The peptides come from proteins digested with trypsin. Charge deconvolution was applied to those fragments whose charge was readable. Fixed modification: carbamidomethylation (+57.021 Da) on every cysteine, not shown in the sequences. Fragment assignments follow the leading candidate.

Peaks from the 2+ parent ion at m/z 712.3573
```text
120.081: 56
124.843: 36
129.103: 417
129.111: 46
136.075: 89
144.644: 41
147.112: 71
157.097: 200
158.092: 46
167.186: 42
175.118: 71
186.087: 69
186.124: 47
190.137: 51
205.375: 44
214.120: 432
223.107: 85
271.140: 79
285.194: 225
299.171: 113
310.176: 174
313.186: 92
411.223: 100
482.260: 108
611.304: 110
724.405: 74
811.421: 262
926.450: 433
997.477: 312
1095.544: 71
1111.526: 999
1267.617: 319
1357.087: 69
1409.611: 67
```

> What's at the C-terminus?
K = lysine.

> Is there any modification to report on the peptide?
Yes, the peptide bears carbamylation on the N-terminus.

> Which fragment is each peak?
m/z 147.112: y_1 +K
m/z 310.176: y_2 +Y
m/z 411.223: y_3 +T
m/z 482.260: y_4 +A
m/z 611.304: y_5 +E
m/z 811.421: y_7 +SI
m/z 926.450: y_8 +D
m/z 997.477: y_9 +A
m/z 1111.526: y_10 +N
m/z 1267.617: y_12 +GV
m/z 157.097: b_1 +(carb)-L
m/z 214.120: b_2 +G
m/z 313.186: b_3 +V
m/z 129.103: a_1
m/z 186.124: a_2
m/z 285.194: a_3
m/z 158.092: int(NA-CO)
m/z 186.087: int(NA)
m/z 271.140: int(GVN)
m/z 136.075: immonium Y

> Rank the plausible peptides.
(carb)-LGVNADSIEATYK
Match probability: 0.85

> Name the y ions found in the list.
y1, y2, y3, y4, y5, y7, y8, y9, y10 and y12.

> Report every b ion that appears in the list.
b1, b2 and b3.

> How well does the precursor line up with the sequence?
Since the calculated m/z is 712.3568, the error works out to +0.7 ppm.